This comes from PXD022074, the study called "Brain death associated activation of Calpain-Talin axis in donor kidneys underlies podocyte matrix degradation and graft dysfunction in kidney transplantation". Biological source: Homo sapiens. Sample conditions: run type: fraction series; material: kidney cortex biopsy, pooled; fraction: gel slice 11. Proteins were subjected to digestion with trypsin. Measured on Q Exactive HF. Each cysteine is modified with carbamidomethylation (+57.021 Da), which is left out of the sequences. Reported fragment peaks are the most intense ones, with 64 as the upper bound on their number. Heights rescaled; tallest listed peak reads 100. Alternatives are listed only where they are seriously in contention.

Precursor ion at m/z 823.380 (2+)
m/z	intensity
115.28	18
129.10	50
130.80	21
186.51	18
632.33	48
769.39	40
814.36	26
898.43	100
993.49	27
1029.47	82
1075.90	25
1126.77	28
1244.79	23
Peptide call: TEEEKMEHSVAAER (confidence 90%)
Mods: none | Bond coverage: 4 of 13 | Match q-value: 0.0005 | From protein: Acyl-coenzyme A thioesterase 11 (ACOT11, Q8WXI4) | Neutral mass: 1644.745 Da | Residues whose order the peaks leave open: T1-K5, S9-R14
Annotated peaks:
- y6+, 632.33
- y7+ +H, 769.39
- y8+ +E, 898.43
- y9+ +M, 1029.47
- prec-H2O++, 814.36